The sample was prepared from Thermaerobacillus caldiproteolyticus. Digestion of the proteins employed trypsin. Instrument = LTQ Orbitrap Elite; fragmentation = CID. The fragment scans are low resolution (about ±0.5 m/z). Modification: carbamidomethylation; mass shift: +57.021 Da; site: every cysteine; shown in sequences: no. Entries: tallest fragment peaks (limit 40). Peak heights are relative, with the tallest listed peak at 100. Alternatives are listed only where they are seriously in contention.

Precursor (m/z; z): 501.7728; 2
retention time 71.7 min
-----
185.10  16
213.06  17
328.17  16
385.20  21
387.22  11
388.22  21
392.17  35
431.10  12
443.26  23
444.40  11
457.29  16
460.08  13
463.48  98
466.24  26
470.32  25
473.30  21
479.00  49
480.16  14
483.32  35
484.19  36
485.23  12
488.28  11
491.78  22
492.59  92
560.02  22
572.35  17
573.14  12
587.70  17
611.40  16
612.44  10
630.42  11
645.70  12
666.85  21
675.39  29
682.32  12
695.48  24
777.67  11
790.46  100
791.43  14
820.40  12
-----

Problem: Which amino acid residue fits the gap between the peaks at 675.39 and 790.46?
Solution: The gap equals 115.07 and corresponds to aspartate (D), which has a residue mass of 115.03.

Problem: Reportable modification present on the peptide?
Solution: No, none to report.

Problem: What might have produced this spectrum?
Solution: VLDGLICGR
Certainty: 0.95

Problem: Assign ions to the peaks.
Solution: 185.10 = a2, 213.06 = b2, 328.17 = b3, 385.20 = b4, 392.17 = y3, 470.32 = a5, 488.28 = y4-NH3, 492.59 = precursor-H2O++, 611.40 = b6, 675.39 = y6, 790.46 = y7, 791.43 = y7 iso1

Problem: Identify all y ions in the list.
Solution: y3, y6 and y7.

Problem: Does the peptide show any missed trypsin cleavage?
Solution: It has none.

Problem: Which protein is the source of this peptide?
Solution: Dihydrolipoamide acetyltransferase component of pyruvate dehydrogenase complex (HNR31_000135, A0A7W0BWX4), residues 410 to 418.

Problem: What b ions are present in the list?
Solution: b2, b3, b4 and b6.